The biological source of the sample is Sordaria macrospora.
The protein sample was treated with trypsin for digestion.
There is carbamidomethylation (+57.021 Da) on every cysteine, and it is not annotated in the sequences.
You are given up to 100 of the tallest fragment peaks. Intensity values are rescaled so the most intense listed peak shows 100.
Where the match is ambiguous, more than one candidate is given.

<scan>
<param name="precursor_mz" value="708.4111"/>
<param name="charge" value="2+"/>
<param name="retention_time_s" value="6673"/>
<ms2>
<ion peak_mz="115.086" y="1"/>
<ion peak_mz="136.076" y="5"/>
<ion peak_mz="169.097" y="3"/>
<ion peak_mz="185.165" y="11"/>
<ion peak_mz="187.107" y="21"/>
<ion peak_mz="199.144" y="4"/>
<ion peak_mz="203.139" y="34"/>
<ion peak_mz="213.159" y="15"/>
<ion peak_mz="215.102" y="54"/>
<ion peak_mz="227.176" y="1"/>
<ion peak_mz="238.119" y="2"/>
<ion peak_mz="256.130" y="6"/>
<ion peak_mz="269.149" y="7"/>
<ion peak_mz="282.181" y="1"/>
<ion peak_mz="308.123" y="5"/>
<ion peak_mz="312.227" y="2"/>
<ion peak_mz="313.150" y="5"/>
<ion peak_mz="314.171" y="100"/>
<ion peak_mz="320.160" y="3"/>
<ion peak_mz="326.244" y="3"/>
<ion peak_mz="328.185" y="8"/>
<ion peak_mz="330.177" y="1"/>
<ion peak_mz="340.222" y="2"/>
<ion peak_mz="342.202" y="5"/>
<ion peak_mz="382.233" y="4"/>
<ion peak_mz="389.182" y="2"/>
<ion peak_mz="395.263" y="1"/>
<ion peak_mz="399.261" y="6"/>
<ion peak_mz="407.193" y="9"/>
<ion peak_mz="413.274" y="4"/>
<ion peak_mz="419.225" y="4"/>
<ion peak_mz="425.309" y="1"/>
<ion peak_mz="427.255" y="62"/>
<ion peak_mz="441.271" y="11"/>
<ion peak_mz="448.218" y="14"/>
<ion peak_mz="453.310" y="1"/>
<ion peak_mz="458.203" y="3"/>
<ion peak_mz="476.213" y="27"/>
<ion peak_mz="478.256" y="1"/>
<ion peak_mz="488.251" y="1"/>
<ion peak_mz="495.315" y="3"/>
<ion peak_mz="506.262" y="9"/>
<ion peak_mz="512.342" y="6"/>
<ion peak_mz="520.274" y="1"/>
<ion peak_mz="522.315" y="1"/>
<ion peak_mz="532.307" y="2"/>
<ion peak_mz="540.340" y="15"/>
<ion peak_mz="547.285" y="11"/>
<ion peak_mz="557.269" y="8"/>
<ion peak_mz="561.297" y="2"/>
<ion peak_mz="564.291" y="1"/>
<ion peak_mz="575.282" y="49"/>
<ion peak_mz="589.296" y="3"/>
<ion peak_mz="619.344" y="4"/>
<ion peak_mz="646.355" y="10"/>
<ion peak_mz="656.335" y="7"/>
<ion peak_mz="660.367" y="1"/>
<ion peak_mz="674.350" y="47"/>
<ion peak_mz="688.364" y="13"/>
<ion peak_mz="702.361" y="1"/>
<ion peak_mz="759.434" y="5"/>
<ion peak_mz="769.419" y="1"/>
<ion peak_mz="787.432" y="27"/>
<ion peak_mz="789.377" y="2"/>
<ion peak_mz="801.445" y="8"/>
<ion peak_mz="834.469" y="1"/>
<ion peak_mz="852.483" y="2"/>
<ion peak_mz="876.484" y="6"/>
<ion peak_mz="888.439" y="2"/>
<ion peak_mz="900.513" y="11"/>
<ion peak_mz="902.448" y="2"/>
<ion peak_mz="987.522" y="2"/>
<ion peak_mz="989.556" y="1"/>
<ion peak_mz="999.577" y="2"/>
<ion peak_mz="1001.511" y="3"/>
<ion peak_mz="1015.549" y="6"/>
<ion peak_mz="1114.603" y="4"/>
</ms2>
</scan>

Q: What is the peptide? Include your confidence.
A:
  DVVLLPASGYVVIA (prob. 0.99)

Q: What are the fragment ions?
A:
immonium Y 136.076
int PA 169.097
int VL-CO 185.165
a2 187.107
int VV 199.144
y2 203.139
int VL 213.159
b2 215.102
int LL 227.176
int PAS-H2O 238.119
int PAS 256.130
int LPA 282.181
int SGY 308.123
int VVL 312.227
int PASG 313.150
b3 314.171
int GYV 320.160
int VLL 326.244
int LLPA 395.263
a4 399.261
int SGYV 407.193
int GYVV 419.225
int VVLL 425.309
b4 427.255
int PASGY 476.213
a5 512.342
b5 540.340
int PASGYV 575.282
b9-H2O 834.469
b9 852.483
y9 876.484
y10 989.556
b10 1015.549
b11 1114.603

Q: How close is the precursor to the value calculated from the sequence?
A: The calculated m/z is 708.4109, so the error is +0.3 ppm.

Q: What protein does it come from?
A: Multicopper oxidase (SMACR_03042, A0A8S8ZTW7), residues 659 to 672.

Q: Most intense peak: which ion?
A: The peak at m/z 314.171 is the ion b3, which here means the first 3 residues (DVV), charge 1+.

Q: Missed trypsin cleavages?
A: The peptide contains none.